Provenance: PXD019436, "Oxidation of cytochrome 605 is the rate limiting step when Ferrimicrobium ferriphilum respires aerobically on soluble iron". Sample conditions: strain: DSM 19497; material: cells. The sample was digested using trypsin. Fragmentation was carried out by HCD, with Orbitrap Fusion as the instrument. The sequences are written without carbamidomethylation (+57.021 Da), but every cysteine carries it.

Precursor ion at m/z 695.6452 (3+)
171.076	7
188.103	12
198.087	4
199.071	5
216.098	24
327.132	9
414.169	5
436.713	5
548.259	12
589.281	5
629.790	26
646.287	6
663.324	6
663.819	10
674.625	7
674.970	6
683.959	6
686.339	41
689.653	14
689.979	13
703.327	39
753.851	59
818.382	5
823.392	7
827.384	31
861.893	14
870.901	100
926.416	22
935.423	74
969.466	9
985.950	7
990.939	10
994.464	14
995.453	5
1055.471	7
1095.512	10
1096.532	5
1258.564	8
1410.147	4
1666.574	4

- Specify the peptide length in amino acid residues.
  Length: 17 residues.

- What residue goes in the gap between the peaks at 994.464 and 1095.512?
  Peak-to-peak difference 101.048; matches threonine (T), residue mass 101.048.

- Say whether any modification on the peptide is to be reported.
  No, none to report.

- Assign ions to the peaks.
  188.103 [a2], 198.087 [b2-H2O], 199.071 [b2-NH3], 216.098 [b2], 327.132 [b3-H2O], 548.259 [y9 2+], 589.281 [y4], 629.790 [y10 2+], 686.339 [y5], 689.979 [precursor-NH3 3+], 703.327 [y11 2+], 753.851 [y12 2+], 818.382 [y13-H2O 2+], 823.392 [y6], 827.384 [y13 2+], 861.893 [y14-H2O 2+], 870.901 [y14 2+], 926.416 [y15-H2O 2+], 935.423 [y15 2+], 985.950 [y16 2+], 994.464 [y8], 1095.512 [y9]

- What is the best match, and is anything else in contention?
  NTESFTFYTGNHPHNYR (99%)